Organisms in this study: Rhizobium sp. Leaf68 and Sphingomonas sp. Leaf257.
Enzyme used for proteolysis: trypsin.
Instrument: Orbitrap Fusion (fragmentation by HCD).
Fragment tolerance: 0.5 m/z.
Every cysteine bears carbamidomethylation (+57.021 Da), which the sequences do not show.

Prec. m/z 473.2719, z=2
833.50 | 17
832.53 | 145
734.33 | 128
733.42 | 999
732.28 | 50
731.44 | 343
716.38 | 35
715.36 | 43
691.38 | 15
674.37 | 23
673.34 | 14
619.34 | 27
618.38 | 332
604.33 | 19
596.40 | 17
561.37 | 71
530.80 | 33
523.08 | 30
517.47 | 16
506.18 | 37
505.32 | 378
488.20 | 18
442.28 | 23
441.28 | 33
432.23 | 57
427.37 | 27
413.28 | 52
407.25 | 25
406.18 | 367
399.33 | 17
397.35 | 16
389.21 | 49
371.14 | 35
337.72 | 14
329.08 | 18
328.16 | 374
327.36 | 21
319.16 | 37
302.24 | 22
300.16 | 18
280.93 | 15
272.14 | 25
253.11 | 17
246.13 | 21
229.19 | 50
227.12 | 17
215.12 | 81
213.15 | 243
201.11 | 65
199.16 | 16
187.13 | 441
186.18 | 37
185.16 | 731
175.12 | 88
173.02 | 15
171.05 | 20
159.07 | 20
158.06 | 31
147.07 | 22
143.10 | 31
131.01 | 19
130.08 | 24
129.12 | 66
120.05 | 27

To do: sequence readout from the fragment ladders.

Precursor neutral mass is 944.529 Da (m/z 473.2719, charge state 2+).

y series | from C-terminus | start H2O + H+ (19.018):
y1 175.12: +156.10 = R
y3 319.16: +144.04 = a gap, perhaps G + S
y4 406.18: +87.02 = S
y5 505.32: +99.14 = V
y6 618.38: +113.06 = L/I
y7 733.42: +115.04 = D
y8 832.53: +99.11 = V
Remainder from the last y ion to MH+: 113.01 = L/I

b-ion series, N-terminus onward, starting at 1.007 (a proton):
b2 213.15: +212.14 = a gap, perhaps D + P, or L/I + V
b3 328.16: +115.01 = D
b4 441.28: +113.12 = L/I

Reading, N- to C-terminus: LVDLVS[144.04]R (unresolved stretches are given as masses). Mass does not tell L from I, so L stands for either.

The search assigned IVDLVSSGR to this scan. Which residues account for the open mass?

144.04 = SG (calculated 144.053)
Total: 944.529 Da calculated, 944.529 Da from the precursor.

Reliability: 99%
Labelled peaks:
158.06	y1-NH3
175.12	y1
185.16	a2
213.15	b2
215.12	y2-NH3
302.24	y3-NH3
319.16	y3
328.16	b3
389.21	y4-NH3
406.18	y4
407.25	y4 13C
413.28	a4
441.28	b4
505.32	y5
506.18	y5 13C
618.38	y6
619.34	y6 13C
715.36	y7-H2O
733.42	y7
734.33	y7 13C
832.53	y8
833.50	y8 13C